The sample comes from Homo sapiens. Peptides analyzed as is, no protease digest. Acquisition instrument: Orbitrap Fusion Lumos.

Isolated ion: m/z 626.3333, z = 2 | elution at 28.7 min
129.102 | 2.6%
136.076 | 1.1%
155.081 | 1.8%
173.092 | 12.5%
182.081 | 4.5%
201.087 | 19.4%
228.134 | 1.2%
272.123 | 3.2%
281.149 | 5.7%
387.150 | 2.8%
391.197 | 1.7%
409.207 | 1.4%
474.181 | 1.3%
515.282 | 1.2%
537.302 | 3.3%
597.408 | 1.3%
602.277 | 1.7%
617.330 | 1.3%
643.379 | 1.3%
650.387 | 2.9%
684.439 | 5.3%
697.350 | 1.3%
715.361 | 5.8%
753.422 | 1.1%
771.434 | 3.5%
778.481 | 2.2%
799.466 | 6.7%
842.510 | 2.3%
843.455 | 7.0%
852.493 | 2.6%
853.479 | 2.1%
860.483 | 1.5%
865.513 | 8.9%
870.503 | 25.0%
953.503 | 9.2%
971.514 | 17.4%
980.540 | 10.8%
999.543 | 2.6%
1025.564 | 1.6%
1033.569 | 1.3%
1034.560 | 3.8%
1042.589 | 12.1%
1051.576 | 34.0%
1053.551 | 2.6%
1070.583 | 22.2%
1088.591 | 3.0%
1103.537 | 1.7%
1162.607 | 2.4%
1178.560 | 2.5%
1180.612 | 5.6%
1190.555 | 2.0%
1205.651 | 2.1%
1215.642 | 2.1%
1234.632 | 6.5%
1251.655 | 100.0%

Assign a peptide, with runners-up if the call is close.
AEADSKLKQVY (0.99)

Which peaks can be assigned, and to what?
{"y1": 182.081, "y2": 281.149, "y3": 409.207, "y4": 537.302, "y5": 650.387, "y6": 778.481, "y7": 865.513, "y8": 980.540, "y9": 1051.576, "y10": 1180.612, "b2": 201.087, "b3": 272.123, "b4": 387.150, "b5": 474.181, "b6": 602.277, "b7": 715.361, "b8": 843.455, "b9": 971.514, "b10": 1070.583, "y3-H2O": 391.197, "y9-H2O": 1033.569, "y10-H2O": 1162.607, "b7-H2O": 697.350, "b9-H2O": 953.503, "b10-NH3": 1053.551, "a2": 173.092, "a10": 1042.589, "parent-H2O 2+": 617.330, "parent": 1251.655, "int QV": 228.134, "imm(Y)": 136.076}

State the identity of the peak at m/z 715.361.
m/z: 715.361 | Ion: b7 | Description: the first 7 residues (AEADSKL), charge 1+